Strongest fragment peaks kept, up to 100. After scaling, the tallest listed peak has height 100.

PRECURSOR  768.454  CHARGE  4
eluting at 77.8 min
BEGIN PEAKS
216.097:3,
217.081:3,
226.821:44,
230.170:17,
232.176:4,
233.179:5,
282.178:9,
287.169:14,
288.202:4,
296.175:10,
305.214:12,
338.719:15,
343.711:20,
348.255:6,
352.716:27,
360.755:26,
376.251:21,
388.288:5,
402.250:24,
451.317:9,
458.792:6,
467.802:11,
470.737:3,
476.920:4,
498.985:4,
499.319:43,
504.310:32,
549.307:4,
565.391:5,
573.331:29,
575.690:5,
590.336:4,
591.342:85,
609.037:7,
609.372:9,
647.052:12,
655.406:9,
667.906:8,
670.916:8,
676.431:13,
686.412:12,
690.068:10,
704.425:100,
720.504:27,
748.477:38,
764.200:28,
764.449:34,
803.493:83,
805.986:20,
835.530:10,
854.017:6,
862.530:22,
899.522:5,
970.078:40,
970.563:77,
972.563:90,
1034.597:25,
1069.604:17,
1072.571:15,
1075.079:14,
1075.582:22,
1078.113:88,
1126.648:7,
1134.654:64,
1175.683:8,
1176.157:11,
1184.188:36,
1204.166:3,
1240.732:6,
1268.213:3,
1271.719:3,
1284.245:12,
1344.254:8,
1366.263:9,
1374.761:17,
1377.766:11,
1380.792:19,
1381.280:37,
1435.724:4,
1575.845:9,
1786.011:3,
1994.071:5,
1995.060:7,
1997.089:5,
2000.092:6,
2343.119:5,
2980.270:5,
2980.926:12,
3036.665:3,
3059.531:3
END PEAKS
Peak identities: y2+ +LR 288.202, y3+ +K(tmtpro) 720.504, y3++ 360.755, y4+ +D 835.530, y5++ +V 467.802, y7++ +K(tmtpro)E 748.477, y7+++ 499.319, y8++ +D 805.986, y9++ +L 862.530, y10+++ +T 609.037, y11++ +N 970.078, y11+++ 647.052, y12++ +E 1034.597, y12+++ 690.068, y13++ +S 1078.113, y14++ +I 1134.654, y15++ +V 1184.188, y16++ +I 1240.732, y17++ +S 1284.245, b1+ +(tmtpro)-A 376.251, b2+ +Q 504.310, b3+ +S 591.342, b4+ +I 704.425, b5+ +V 803.493, b12+ 1575.845, b16++ 1176.157, y9-NH3++ 854.017, y13-NH3++ 1069.604, y15-NH3++ 1175.683, b3-H2O+ 573.331, b4-H2O+ 686.412, a1+ 348.255, a4+ 676.431, prec-NH3++++ 764.200, int. QS 216.097, int. SE 217.081, tag ion 305.214, y10+++ iso1 609.372, prec-NH3++++ iso1 764.449
Proposed peptides: {"(tmtpro)-AQSIVISENTLDK(tmtpro)EVDK(tmtpro)LR": "secure"}
PTMs: a TMTpro tag on the N-terminus, a TMTpro tag on K13 and a TMTpro tag on K17
Chemical formula: C116[13C]21H235N29[15N]6O42
Theoretical neutral mass: 3069.7855 Da
Bond coverage: 16 of 18
Source protein: peptidylprolyl isomerase (ppiC, Q6MRQ6)
Protein's organism: Bdellovibrio bacteriovorus
Order taken from the database: K13-E14, L18-R19

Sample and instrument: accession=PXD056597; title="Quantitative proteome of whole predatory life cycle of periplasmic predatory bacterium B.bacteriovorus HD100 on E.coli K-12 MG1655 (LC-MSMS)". The sample is from Bdellovibrio bacteriovorus HD100. Protein cleavage by trypsin. Data were collected on Orbitrap Fusion Lumos.